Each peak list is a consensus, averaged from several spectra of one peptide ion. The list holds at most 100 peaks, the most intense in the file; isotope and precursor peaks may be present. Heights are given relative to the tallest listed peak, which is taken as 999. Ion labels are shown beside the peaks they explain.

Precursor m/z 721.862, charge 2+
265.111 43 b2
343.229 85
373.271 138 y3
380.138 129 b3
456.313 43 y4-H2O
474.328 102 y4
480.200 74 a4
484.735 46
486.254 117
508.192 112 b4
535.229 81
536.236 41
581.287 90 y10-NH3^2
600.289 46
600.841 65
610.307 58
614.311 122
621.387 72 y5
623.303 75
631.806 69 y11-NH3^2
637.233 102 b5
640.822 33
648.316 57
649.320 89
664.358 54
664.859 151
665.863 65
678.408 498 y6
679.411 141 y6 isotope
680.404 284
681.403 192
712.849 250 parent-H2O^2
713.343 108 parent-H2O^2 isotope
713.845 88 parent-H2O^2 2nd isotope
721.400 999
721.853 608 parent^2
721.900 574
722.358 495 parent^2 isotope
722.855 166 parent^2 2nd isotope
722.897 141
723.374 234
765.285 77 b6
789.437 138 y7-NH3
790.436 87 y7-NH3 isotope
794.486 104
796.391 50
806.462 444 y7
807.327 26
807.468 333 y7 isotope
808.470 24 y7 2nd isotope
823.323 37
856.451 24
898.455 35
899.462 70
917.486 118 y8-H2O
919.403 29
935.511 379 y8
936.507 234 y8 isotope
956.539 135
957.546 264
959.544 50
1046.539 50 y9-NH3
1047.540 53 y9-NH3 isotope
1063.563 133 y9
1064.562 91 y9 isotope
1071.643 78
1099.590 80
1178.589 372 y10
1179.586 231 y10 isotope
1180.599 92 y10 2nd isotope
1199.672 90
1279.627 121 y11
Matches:
#1 YTDQEQGFTLLK, probability 99%
Modified residues: none
Chemical formula: C65H99N15O22
Stretches of unproven order: L10-K12

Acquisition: The analysed material came from Zea mays. Fragmentation was carried out by CID.